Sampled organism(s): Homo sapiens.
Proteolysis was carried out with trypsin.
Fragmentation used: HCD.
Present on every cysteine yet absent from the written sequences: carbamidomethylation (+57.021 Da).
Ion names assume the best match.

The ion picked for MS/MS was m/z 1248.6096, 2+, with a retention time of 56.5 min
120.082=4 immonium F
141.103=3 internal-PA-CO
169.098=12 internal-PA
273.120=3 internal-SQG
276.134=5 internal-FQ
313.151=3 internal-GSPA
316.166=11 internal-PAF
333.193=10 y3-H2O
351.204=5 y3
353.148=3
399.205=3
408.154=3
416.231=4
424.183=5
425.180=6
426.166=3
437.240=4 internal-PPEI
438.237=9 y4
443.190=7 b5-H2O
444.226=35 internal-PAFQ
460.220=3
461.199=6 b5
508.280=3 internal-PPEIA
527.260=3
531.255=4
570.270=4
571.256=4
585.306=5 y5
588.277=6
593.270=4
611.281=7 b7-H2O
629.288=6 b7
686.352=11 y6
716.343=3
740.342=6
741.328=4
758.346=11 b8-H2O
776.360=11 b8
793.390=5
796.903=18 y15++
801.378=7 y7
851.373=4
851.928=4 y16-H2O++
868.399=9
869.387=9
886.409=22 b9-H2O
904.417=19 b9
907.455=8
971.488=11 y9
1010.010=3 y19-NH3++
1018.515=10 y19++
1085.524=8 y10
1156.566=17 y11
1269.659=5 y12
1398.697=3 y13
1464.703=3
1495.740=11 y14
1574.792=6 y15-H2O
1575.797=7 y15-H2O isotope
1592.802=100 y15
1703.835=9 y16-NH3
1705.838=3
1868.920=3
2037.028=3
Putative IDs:
  TSQGSPAFQPPEIANGLDTFSGFK	99%
Modifications: none | Calculated mass: 2495.1969 Da | Bond coverage: 15 of 23 | Precursor neutral mass: 2495.205 Da